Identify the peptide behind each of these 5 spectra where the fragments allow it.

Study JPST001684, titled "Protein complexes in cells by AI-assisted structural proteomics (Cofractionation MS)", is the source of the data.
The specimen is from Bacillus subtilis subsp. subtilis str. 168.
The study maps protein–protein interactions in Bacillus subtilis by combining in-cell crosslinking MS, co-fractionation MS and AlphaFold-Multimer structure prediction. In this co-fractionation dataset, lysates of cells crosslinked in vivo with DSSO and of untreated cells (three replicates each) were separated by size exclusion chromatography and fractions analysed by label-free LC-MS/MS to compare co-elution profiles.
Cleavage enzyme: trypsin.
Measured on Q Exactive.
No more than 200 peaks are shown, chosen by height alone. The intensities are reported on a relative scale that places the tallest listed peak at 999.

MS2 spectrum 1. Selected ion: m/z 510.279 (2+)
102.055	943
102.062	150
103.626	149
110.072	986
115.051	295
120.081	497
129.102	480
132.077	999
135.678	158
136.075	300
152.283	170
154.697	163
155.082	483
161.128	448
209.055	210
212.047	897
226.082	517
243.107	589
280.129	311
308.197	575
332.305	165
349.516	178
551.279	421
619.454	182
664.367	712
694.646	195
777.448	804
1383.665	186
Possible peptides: no peptide assigned

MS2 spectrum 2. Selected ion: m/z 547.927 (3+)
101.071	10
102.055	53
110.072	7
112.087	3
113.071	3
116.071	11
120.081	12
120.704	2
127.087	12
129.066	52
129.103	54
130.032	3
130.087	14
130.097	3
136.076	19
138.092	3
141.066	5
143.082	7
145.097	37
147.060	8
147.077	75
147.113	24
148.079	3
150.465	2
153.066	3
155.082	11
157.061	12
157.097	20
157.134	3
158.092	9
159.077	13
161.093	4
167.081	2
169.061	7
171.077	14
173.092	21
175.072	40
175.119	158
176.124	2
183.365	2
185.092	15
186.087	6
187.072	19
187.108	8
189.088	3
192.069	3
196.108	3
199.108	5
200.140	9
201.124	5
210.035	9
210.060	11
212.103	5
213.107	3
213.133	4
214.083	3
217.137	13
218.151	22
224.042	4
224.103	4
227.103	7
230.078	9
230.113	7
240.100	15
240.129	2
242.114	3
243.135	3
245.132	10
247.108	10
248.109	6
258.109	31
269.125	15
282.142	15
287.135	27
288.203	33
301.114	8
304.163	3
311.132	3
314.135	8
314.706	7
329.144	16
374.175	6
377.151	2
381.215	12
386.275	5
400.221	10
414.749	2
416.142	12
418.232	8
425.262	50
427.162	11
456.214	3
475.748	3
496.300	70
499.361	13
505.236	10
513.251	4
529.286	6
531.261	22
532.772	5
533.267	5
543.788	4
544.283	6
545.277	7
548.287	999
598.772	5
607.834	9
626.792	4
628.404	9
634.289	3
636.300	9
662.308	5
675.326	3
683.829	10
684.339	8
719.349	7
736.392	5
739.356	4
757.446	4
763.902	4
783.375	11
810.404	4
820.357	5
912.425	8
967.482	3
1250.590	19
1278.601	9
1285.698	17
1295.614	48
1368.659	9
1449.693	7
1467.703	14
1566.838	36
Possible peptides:
* SSTAKDAN[-17.0265]DVC[+71.0371]AHIR [very weak]
Annotation:
y1: 175.12
y2: 288.20
y3: 425.26
y3(2+): 213.13
y4: 496.30
y11: 1295.61
y12(2+): 683.83
y13: 1467.70
b2: 175.07
y1-17: 158.09
y11-17: 1278.60
y13-18: 1449.69
b2-18: 157.06
b3-18: 258.11
b4-18: 329.14
a2: 147.08
imm. H: 110.07
imm. R-17: 112.09
a2 13C: 148.08
y1 13C: 176.12

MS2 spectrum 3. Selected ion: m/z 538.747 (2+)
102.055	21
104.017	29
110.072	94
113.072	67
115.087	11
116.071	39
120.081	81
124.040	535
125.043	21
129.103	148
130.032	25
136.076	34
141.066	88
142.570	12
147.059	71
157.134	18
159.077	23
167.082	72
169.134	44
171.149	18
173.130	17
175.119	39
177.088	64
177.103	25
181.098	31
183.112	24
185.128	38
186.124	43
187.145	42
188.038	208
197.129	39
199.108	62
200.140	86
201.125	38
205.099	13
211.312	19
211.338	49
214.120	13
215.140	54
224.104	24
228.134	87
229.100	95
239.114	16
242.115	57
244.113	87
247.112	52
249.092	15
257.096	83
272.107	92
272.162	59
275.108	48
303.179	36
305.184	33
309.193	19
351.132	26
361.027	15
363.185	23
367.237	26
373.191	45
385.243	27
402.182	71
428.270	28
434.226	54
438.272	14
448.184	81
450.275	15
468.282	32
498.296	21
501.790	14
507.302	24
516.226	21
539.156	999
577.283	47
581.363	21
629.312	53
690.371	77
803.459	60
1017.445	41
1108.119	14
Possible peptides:
* NLC[+71.0371]NIPC[+71.0371]SA [strong]
Organism: Gallus gallus
Annotation:
y2: 177.09
y3: 351.13
y4: 448.18
b2: 228.13
b3: 402.18
b4: 516.23
b5: 629.31
y2-18: 159.08
a2: 200.14

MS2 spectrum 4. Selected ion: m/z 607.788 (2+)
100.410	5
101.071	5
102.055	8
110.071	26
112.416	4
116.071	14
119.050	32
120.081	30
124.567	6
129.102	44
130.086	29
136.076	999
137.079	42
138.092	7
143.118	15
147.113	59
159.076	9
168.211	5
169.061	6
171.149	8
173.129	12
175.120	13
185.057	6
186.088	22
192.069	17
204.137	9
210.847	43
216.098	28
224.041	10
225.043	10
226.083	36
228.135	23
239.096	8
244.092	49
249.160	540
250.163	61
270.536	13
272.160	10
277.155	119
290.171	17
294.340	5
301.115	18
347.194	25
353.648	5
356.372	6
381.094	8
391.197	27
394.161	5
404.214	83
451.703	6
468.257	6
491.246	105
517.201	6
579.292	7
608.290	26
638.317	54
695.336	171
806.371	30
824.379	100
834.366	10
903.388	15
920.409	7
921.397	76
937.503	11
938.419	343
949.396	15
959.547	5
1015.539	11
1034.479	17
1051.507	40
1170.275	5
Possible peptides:
* YLNEGFSGGE[Methyl]K [strong]
Modified residues: methylation on E10
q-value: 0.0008
Organism: Bacillus subtilis
Annotation:
y1: 147.11
y2: 290.17
y3: 347.19
y4: 404.21
y5: 491.25
y6: 638.32
y7: 695.34
y8: 824.38
y9: 938.42
y10: 1051.51
b2: 277.16
b3: 391.20
y1-18: 129.10
y1-17: 130.09
y2-18: 272.16
y8-18: 806.37
y9-18: 920.41
y9-17: 921.40
y10-17: 1034.48
a2: 249.16
NE-28 internal: 216.10
NE-18 internal: 226.08
LN internal: 228.14
NE internal: 244.09
NEG internal: 301.12
imm. E: 102.06
imm. F: 120.08
imm. Y: 136.08
imm. Y 13C: 137.08
a2 13C: 250.16

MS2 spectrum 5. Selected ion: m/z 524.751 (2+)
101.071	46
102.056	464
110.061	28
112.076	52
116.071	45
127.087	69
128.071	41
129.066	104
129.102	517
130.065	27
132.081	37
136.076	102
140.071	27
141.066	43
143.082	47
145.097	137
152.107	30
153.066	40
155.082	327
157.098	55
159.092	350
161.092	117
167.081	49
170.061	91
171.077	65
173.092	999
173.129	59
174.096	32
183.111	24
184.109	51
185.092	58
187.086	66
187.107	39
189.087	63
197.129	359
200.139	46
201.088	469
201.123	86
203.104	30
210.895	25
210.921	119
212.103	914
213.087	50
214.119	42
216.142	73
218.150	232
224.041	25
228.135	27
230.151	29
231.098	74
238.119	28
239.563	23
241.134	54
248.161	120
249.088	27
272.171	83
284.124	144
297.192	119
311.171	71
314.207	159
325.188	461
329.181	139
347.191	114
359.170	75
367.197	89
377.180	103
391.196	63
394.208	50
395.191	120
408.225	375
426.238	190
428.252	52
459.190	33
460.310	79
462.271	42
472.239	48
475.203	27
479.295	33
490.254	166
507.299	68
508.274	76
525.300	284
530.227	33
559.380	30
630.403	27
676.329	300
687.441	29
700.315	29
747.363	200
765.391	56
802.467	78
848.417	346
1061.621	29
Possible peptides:
* AETAWE[Methyl]EAK [strong]
Modified residues: methylation on E6
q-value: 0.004
Organism: Bacillus subtilis
Annotation:
y2: 218.15
y3: 347.19
y4: 490.25
y5: 676.33
y6: 747.36
y7: 848.42
b2: 201.09
y1-18: 129.10
y2-18: 200.14
y2-17: 201.12
y3-18: 329.18
y4-18: 472.24
b3-18: 284.12
a2: 173.09
TAW internal: 359.17
WE[Methyl]E internal: 459.19
AWE[Methyl]E internal: 530.23
imm. E: 102.06
imm. W: 159.09
a2 13C: 174.10